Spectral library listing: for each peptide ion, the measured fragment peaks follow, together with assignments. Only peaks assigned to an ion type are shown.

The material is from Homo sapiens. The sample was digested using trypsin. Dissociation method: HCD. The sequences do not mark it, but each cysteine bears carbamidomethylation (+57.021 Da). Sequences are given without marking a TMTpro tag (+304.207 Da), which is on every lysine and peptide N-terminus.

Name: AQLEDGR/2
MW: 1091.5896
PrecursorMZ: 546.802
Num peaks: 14
158.092 5 y1-NH3
175.119 13 y1
215.114 8 y2-NH3
232.141 100 y2
305.215 6 whole tag
330.141 7 y3-NH3
347.168 13 y3
376.252 2 b1
476.211 3 y4
504.310 9 b2
589.295 5 y5
617.394 4 b3
746.437 4 b4
861.465 9 b5
Confidence in the match: high